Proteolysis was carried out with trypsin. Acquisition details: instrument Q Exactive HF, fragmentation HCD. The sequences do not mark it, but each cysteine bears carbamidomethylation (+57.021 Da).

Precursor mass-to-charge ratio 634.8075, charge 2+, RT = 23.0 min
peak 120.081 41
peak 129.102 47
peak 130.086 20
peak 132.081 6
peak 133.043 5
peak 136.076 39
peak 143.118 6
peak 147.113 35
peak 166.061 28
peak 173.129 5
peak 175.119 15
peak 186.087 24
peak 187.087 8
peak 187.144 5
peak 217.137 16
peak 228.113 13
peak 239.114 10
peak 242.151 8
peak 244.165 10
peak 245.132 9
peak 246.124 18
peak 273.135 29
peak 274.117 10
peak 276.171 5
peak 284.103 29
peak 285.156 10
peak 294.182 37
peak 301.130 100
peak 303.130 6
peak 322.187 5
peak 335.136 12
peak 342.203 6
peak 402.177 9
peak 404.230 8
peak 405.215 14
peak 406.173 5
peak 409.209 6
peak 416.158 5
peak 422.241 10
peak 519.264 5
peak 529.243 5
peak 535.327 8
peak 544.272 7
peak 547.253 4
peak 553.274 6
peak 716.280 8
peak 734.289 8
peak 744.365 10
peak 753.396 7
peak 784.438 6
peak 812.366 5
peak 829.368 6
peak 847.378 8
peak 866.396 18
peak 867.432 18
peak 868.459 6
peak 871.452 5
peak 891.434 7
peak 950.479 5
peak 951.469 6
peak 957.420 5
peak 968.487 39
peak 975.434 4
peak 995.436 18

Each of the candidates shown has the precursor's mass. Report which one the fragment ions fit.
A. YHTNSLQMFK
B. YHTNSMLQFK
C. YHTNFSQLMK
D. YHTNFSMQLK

B
Tally of matched b and y ions: 9 for A, 13 for B, 7 for C and 7 for D.

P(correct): 0.99
Assigned peaks: Imm-F 120.081, y1-H2O 129.102, y1-NH3 130.086, Imm-Y 136.076, y1 147.113, ML-CO internal 217.137, HT internal 239.114, LQ internal 242.151, ML internal 245.132, a2 273.135, y2-H2O 276.171, y2 294.182, b2 301.130, TNS internal 303.130, b3 402.177, y3-H2O 404.230, y3-NH3 405.215, y3 422.241, y4 535.327, y9-H2O²⁺ 544.272, y9²⁺ 553.274, b6-H2O 716.280, b6 734.289, y6 753.396, b7-H2O 829.368, b7 847.378, y7 867.432, y8-H2O 950.479, y8-NH3 951.469, b8-H2O 957.420, y8 968.487, b8 975.434